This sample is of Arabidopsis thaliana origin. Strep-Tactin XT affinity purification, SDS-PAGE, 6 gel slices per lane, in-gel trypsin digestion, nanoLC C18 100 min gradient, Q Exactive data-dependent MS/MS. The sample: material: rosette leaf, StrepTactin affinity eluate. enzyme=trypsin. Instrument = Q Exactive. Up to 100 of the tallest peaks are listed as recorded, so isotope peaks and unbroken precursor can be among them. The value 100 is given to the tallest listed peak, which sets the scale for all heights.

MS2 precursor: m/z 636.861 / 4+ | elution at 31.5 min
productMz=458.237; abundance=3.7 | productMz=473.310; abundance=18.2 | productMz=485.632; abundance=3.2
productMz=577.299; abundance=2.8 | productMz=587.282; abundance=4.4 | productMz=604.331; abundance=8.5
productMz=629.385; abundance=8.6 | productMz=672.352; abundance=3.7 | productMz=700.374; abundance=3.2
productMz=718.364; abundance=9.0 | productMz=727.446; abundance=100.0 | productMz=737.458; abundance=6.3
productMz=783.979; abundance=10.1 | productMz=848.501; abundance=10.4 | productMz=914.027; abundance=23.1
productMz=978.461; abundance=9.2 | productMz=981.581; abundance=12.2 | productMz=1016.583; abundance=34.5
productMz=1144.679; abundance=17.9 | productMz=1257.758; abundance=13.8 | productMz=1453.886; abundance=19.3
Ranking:
1) FAGLSEIMEIPVLKGEIIMPTKK (prob. 90%)
Modifications: none | Chemical formula: C117H198N26O32S2 | Calculated monoisotopic mass: 2543.4107 Da | Matched intensity: 86% | Cleavages seen: 8 of 22 | Species: Arabidopsis thaliana | Precursor neutral mass: 2543.415 Da | Residues whose order the peaks leave open: F1-I7, P11-V12, G15-M19, P20-K23
Peak assignments:
- b5-H2O, 458.237
- y4, 473.310
- b6-H2O, 587.282
- y11 2+, 629.385
- b7-H2O, 700.374
- y13 2+, 727.446
- y14 2+, 783.979
- y15 2+, 848.501
- y16 2+, 914.027
- b9, 978.461
- y9, 1016.583
- y10, 1144.679
- y11, 1257.758
- y13, 1453.886